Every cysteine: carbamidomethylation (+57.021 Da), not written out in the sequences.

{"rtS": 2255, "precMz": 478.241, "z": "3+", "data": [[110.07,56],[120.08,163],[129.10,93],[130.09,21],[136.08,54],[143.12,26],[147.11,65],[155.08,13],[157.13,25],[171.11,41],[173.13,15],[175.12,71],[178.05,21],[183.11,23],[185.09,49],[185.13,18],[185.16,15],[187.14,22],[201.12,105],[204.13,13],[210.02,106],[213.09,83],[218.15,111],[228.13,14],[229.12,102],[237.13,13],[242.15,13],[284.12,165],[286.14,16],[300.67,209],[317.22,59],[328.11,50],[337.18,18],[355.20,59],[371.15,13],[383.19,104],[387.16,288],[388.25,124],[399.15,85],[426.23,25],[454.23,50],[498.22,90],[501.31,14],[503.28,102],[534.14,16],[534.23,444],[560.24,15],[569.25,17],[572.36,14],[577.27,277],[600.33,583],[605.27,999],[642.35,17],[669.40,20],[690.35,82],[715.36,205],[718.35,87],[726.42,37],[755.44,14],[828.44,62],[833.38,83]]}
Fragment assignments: 120.08 = imm(F), 129.10 = y1-H2O, 130.09 = y1-NH3, 143.12 = internal AV-CO, 147.11 = y1, 157.13 = internal AI-CO, 171.11 = internal AV, 185.09 = internal DP-CO, 185.13 = internal AI, 201.12 = y2-NH3, 213.09 = internal DP, 218.15 = y2, 242.15 = internal AVA, 284.12 = internal PDA, 300.67 = y6++, 317.22 = y3, 328.11 = internal DPD, 387.16 = b3, 388.25 = y4, 399.15 = internal DPDA, 503.28 = y5, 534.23 = b4, 577.27 = a5, 600.33 = y6, 605.27 = b5, 690.35 = a6, 715.36 = y7, 718.35 = b6, 828.44 = y8, 833.38 = b7
Match: RDDFAIDPDAVAK [99%]
Formula: C62H97N17O22
Intensity explained: 81%
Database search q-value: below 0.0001
Protein: Aminotransferase (RAM_01055, A0A9R0NQF5)
Position in protein: 100-112
Neutral mass: 1431.701 Da
Further peaks fit a co-eluting peptide: DLGPAVGLGR (2+), giving 175.12 = y1, 229.12 = b2, 286.14 = b3, 383.19 = b4, 454.23 = b5, 501.31 = y5

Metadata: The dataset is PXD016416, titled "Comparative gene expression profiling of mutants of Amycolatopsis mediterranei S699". The specimen is from Amycolatopsis mediterranei S699. Sample conditions: material: cells. Proteins were proteolysed with trypsin. Data acquired on Q Exactive.